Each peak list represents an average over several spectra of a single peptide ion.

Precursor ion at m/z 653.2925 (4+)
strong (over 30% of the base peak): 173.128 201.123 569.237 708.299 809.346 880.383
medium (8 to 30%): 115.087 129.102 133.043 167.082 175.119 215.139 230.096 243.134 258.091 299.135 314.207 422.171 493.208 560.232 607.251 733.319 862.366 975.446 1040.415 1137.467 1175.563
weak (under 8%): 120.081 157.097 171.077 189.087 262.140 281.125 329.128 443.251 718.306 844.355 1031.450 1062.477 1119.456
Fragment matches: 129.10 is y1-18, 133.04 is imm. C(cam), 173.13 is a2, 201.12 is b2, 215.14 is int LE-28, 230.10 is int PC[Carbamidomethyl]-28, 243.13 is int LE, 258.09 is int PC[Carbamidomethyl], 262.14 is y2, 281.13 is int PSN-18, 299.14 is int PSN, 314.21 is b3, 329.13 is int PC[Carbamidomethyl]A, 422.17 is y3, 443.25 is b4, 493.21 is y4, 560.23 is y10-18(2+), 569.24 is y10(2+), 607.25 is y5, 708.30 is y6, 718.31 is y13(2+), 809.35 is y7, 862.37 is y8-18, 880.38 is y8, 1040.42 is y9, 1062.48 is b9, 1119.46 is y10-18, 1137.47 is y10, 1175.56 is b10
Peptide call: SLLESEDC[Carbamidomethyl]KLPSNPC[Carbamidomethyl]ATTNAC[Carbamidomethyl]DK (prob. 0.99)
Mods: carbamidomethylation on C8, carbamidomethylation on C15 and carbamidomethylation on C21; Formula: C104H172N30O42S3; Theoretical neutral mass: 2609.1408 Da; Share of listed intensity explained: 88%; From protein: Keratin, type I cuticular Ha3-I (KRT33A, O76009); Organism: Homo sapiens

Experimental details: Organism of origin: Homo sapiens. Fragmentation mode: HCD.